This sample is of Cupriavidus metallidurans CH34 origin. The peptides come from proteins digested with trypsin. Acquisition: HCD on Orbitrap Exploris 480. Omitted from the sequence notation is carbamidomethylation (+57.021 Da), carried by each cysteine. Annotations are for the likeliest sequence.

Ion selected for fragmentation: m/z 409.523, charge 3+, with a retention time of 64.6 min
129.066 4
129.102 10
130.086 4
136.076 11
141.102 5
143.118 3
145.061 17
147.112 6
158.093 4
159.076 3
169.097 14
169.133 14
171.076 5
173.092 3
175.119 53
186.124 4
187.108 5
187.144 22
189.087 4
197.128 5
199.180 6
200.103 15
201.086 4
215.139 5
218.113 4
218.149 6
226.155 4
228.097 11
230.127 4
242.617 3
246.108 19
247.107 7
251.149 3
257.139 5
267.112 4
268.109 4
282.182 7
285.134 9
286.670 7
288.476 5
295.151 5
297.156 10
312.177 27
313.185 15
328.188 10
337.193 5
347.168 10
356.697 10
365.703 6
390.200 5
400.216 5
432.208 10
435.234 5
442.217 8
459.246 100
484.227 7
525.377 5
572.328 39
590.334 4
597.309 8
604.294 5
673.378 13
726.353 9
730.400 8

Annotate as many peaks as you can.
175.119 → y1 +R
347.168 → y3 +GD
484.227 → y4 +H
242.617 → y4++
597.309 → y5 +L
726.353 → y6 +E
432.208 → y7++ +H
288.476 → y7+++
158.093 → y1-NH3
189.087 → a2

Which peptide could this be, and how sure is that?
TDFHELHGDR
Match confidence: 0.99